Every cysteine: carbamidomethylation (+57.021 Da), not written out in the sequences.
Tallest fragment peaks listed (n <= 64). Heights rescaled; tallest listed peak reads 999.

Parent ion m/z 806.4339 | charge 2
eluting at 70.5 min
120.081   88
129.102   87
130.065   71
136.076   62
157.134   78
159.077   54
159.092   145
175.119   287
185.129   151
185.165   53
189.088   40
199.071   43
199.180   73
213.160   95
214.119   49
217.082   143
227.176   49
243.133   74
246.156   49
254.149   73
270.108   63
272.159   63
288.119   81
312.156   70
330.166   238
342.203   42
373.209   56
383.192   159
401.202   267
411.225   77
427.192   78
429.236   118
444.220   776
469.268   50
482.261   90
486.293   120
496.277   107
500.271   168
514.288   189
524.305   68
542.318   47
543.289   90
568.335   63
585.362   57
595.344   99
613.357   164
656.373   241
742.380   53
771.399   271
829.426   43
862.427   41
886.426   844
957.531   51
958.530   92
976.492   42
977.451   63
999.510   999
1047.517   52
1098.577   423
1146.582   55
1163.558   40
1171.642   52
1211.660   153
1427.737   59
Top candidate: LASELVIDDIVPGDR
Chance of being right: 99%
Intensity explained: 79%
Backbone bonds with an ion: 11 of 14
Observed mass: 1610.853 Da
Order not fixed by the main ion series: L1-A2, P12-D14
Peak assignments: y9 999.510 | y8 886.426 | y4 444.220 | y10 1098.577 | y1 175.119 | y7 771.399 | b4 401.202 | y6 656.373 | int. SEL 330.166 | b5 514.288 | b6 613.357 | b4-H2O 383.192 | y11 1211.660 | b2 185.129 | int. SE 217.082 | a5 486.293 | int. SELV 429.236 | b5-H2O 496.277 | b6-H2O 595.344 | int. LV 213.160 | y5 543.289 | int. ASE 288.119 | a2 157.134 | y4-NH3 427.192 | int. EL 243.133 | b3-H2O 254.149 | int. SEL-H2O 312.156 | int. PGD 270.108 | b3 272.159 | y13 1427.737 | a6 585.362 | a4 373.209 | int. AS 159.077 | int. LV-CO 185.165 | int. SE-H2O 199.071 | int. ELV 342.203 | int. SE-CO 189.088

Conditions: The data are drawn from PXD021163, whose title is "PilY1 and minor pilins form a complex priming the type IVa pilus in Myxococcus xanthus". In terms of species, the sample is from Myxococcus xanthus DK 1622. Sample details: strain: DK1622 derivative. enzyme=trypsin. Run on Q Exactive.